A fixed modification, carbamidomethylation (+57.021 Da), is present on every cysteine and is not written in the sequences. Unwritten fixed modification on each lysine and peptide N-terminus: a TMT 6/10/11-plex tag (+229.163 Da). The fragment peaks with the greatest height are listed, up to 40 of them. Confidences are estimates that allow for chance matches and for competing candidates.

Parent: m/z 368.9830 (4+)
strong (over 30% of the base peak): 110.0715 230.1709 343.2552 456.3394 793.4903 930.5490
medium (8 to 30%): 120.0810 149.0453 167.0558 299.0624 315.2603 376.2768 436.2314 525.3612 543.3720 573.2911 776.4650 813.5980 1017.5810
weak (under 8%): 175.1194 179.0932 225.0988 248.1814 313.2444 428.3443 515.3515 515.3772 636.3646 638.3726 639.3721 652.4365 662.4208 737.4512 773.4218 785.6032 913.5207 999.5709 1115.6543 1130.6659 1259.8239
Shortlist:
* ILSHGGFRK, confident
PTMs: only the fixed ones | Formula: C62[13C]8H115N17[15N]2O15 | Monoisotopic mass: 1471.9029 Da | Precursor mass error: -0.0 ppm | Intensity explained: 78% | Backbone bonds with an ion: 6 of 8 | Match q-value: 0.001 | Precursor neutral mass: 1471.903 Da | Residues whose order the peaks leave open: G6-R8
Explained peaks: 110.0715 = immonium H, 120.0810 = immonium F, 225.0988 = internal SH, 230.1709 = cleaved tag, 315.2603 = a1, 343.2552 = b1, 376.2768 = y1, 428.3443 = a2, 456.3394 = b2, 515.3515 = y2-17, 515.3772 = a3, 525.3612 = b3-18, 543.3720 = b3, 662.4208 = b4-18, 737.4512 = b5, 776.4650 = b6-18, 793.4903 = y5, 913.5207 = y6-17, 930.5490 = y6, 999.5709 = y7-18, 1017.5810 = y7, 1130.6659 = y8

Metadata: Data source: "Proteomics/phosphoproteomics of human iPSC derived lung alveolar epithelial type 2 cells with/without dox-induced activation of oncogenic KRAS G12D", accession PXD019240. Organism(s): Homo sapiens. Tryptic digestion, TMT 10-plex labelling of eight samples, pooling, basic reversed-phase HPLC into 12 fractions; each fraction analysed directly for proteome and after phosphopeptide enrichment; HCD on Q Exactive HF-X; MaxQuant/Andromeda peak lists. Conditions of this sample: strain: iPSC line with NKX2-1 GFP and SFTPC tdTomato reporters; material: iPSC-derived alveolar epithelial type 2 cells; genotype: doxycycline-inducible KRAS G12D in AAVS1; extract: whole proteome; tmt mix: doxycycline vs vehicle. The peptides come from proteins digested with trypsin. Mass spectrometer: Q Exactive HF-X. Where isotope peaks gave a fragment's charge, it was converted to its singly charged m/z.